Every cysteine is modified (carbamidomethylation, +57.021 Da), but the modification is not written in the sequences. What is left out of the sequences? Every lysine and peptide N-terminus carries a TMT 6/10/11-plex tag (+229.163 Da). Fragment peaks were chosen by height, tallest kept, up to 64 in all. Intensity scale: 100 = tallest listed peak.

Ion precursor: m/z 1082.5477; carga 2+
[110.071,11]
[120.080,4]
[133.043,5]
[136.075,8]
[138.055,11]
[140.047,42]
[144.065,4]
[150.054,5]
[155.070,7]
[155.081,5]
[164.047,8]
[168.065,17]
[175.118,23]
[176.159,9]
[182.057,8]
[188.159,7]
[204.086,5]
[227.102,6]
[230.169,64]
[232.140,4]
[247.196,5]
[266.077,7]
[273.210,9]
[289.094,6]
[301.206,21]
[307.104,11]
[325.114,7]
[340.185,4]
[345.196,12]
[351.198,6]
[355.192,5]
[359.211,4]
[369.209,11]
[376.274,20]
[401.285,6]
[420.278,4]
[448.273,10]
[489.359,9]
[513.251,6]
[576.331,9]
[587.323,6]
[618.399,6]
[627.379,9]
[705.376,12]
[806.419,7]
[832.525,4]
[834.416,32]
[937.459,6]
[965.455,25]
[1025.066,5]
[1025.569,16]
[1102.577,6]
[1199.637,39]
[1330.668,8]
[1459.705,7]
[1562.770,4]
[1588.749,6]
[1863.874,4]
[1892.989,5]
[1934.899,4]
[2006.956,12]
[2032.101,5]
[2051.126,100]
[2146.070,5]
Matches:
1. AFQEEMPPNTYPEILR (0.99)
Mods: only the fixed ones; Elemental formula: C95[13C]4H151N22[15N]O29S; Monoisotopic mass: 2163.0873 Da; Mass error: -3.0 ppm; Explained intensity: 43%; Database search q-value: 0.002
Fragment annotation: 120.08 -> imm(F) | 136.08 -> imm(Y) | 175.12 -> y1 | 230.17 -> whole tag | 273.21 -> a1 | 301.21 -> b1 | 340.19 -> PEI internal | 401.29 -> y3 | 420.28 -> a2 | 448.27 -> b2 | 576.33 -> b3 | 627.38 -> y5 | 705.38 -> b4 | 806.42 -> a5 | 834.42 -> b5 | 937.46 -> a6 | 965.46 -> b6 | 1102.58 -> y9 | 1199.64 -> y10 | 1330.67 -> y11 | 1459.71 -> y12 | 1588.75 -> y13 | 1863.87 -> y15

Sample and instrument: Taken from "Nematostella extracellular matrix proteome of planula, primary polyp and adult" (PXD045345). Origin (species): Nematostella vectensis. Recorded for this sample: material: decellularized mesoglea (extracellular matrix). Peptides were produced with trypsin as the protease. Instrument for these spectra: Q Exactive.